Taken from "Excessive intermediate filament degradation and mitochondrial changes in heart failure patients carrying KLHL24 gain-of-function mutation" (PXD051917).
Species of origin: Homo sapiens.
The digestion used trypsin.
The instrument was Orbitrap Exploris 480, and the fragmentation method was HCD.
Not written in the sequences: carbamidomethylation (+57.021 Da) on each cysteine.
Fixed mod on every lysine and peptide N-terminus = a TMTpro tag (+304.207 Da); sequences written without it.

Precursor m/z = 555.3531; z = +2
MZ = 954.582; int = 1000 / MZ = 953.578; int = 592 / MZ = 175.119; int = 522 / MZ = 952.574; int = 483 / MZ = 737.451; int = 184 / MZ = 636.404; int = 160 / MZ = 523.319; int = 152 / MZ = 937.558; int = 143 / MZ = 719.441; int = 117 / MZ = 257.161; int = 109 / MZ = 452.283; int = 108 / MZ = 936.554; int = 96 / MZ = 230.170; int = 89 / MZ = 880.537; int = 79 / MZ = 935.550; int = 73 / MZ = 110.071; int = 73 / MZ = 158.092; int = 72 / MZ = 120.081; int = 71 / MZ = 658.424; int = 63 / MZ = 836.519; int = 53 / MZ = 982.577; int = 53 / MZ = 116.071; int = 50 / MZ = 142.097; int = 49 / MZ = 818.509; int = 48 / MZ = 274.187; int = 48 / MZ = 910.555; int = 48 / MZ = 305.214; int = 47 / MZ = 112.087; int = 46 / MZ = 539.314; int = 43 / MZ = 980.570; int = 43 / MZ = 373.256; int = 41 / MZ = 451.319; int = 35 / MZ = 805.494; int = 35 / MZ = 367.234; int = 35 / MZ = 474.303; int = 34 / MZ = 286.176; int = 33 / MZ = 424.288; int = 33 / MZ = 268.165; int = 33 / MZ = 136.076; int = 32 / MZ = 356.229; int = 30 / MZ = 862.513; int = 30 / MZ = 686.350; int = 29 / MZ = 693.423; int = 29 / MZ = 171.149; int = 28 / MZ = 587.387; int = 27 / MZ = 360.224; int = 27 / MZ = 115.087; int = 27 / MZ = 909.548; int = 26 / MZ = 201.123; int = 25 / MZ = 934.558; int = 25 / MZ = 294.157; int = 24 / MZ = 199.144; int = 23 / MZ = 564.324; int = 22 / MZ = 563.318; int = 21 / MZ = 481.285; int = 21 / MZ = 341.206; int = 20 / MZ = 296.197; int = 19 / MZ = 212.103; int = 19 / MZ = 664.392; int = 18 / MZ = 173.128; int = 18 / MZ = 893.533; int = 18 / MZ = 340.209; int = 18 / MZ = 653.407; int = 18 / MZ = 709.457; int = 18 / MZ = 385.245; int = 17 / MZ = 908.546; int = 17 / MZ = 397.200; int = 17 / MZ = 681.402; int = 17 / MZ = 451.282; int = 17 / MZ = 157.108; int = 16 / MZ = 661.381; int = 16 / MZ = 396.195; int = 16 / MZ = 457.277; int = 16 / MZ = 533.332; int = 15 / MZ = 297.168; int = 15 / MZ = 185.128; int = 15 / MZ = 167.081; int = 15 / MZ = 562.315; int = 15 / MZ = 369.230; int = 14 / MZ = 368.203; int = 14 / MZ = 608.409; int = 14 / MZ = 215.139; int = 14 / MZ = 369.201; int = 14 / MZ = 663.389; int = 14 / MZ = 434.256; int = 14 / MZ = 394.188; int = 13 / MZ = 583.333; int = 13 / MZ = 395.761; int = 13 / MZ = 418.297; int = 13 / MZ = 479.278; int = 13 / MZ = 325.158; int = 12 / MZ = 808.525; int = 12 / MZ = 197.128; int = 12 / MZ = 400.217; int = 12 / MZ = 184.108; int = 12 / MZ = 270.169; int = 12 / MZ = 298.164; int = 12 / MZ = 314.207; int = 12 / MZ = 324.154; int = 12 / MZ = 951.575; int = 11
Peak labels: 112.087 -> imm R-NH3; 120.081 -> imm F; 157.108 -> y1-H2O; 158.092 -> y1-NH3; 175.119 -> y1; 257.161 -> y2-NH3; 268.165 -> ALT-H2O internal; 274.187 -> y2; 286.176 -> ALT internal; 296.197 -> LTV-H2O internal; 305.214 -> whole tag; 314.207 -> LTV internal; 356.229 -> y3-NH3; 373.256 -> y3; 385.245 -> ALTV internal; 424.288 -> a1; 452.283 -> b1; 457.277 -> y4-NH3; 474.303 -> y4; 523.319 -> b2; 587.387 -> y5; 608.409 -> a3; 636.404 -> b3; 658.424 -> y6; 709.457 -> a4; 719.441 -> b4-H2O; 737.451 -> b4; 808.525 -> a5; 818.509 -> b5-H2O; 836.519 -> b5
Best hit: FALTVVR (secure)
Calculated mass: 1108.6929 Da
Intensity explained: 35%
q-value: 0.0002
Organism: Homo sapiens
Neutral mass: 1108.692 Da